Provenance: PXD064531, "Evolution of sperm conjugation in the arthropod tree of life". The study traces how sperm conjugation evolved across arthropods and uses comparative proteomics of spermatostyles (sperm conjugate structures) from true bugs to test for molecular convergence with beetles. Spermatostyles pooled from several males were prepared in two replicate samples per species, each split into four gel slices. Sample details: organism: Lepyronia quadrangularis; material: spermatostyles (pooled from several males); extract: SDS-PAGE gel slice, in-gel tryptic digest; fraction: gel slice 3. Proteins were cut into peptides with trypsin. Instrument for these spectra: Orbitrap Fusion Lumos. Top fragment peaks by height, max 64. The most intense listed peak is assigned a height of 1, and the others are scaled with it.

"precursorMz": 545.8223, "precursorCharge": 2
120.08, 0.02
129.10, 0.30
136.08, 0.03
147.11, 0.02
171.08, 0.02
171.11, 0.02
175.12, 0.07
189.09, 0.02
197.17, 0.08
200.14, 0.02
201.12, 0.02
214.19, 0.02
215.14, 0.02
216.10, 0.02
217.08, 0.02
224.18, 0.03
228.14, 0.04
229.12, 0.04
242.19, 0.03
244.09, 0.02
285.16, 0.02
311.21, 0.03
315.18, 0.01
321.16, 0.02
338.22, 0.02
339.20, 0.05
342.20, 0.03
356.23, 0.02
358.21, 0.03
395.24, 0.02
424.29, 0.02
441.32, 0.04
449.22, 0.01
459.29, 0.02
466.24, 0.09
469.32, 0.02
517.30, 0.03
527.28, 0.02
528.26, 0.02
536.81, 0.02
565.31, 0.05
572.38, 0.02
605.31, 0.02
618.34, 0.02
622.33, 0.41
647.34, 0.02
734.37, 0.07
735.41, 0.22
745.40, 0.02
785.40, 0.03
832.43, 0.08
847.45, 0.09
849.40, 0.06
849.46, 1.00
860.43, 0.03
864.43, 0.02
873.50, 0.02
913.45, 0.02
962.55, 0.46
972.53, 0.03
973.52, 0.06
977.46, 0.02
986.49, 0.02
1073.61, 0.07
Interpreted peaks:
mz,ion
175.12,y1 +R
466.24,y4 +GAY
565.31,y5 +V
622.33,y6 +G
735.41,y7 +L
849.46,y8 +N
962.55,y9 +I
242.19,b2 +KI
356.23,b3 +N
469.32,b4 +L
321.16,y2-NH3
449.22,y4-NH3
605.31,y6-NH3
832.43,y8-NH3
224.18,b2-H2O
338.22,b3-H2O
339.20,b3-NH3
214.19,a2
441.32,a4
536.81,prec-H2O^2
171.11,internal-LG
200.14,internal-IN-CO
228.14,internal-IN
285.16,internal-NLG
136.08,Imm-Y
Candidates, best first:
#1 KINLGVGAYR | 0.99
Molecular formula: C49H83N15O13; Theoretical neutral mass: 1089.6295 Da; Precursor error: +0.5 ppm; Bonds covered: 7 of 9; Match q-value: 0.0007; Precursor neutral mass: 1089.630 Da; Order not fixed by the main ion series: G7-Y9